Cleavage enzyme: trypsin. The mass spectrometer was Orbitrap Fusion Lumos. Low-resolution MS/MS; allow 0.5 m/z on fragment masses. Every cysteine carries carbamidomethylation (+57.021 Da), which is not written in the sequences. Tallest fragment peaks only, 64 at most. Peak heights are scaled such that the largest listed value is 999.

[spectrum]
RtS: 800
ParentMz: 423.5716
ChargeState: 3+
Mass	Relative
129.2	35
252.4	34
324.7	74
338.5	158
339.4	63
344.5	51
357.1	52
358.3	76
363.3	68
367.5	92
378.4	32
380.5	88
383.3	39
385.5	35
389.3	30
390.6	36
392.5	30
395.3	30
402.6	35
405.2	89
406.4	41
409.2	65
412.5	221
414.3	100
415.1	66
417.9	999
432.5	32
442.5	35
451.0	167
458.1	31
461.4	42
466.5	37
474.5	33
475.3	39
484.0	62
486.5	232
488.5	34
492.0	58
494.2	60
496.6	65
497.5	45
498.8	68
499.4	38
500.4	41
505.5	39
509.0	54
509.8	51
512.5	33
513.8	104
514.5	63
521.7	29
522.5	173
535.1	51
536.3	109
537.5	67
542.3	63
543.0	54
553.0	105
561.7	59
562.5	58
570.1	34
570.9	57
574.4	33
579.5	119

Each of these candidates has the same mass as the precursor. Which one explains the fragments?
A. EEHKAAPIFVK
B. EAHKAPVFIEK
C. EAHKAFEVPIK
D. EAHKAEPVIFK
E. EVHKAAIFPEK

Chosen: B (EAHKAPVFIEK).

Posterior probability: 0.98
Annotated peaks:
ion	m/z
parent-H2O+++	417.9
b(3)+	338.5
y(4)+	536.3
b(10)-H2O++	553.0
y(3)+	389.3